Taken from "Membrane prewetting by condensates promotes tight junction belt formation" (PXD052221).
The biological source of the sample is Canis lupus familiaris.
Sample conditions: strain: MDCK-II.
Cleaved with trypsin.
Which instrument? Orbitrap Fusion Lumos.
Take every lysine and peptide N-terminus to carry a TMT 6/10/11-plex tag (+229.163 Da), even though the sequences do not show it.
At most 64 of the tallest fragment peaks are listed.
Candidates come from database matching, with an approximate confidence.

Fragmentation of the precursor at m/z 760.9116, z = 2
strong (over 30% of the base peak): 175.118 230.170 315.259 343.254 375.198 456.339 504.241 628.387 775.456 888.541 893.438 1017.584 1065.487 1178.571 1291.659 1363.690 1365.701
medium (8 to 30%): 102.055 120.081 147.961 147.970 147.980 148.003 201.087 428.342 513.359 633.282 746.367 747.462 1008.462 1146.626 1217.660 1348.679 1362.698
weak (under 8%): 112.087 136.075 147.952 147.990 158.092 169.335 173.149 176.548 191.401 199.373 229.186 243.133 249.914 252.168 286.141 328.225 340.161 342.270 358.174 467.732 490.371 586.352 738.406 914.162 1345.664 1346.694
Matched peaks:
y(1)	175.118
y(3)	375.198
y(4)	504.241
y(5)	633.282
y(6)	746.367
y(7)	893.438
y(8)	1008.462
y(9)	1065.487
y(10)	1178.571
b(1)	343.254
b(2)	456.339
b(3)	513.359
b(4)	628.387
b(5)	775.456
b(6)	888.541
b(7)	1017.584
b(8)	1146.626
b(9)	1217.660
b(10)	1346.694
y(1)-NH3	158.092
y(3)-NH3	358.174
a(1)	315.259
a(2)	428.342
a(5)	747.462
internal EA	201.087
internal LE	243.133
internal LGD	286.141
immonium E	102.055
immonium R-NH3	112.087
immonium F	120.081
whole tag	230.170
Hits: {"LLGDFLEEAER": "99%"}
Modifications: only the fixed ones
Calculated mass: 1519.8085 Da
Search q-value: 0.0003
Neutral mass: 1519.809 Da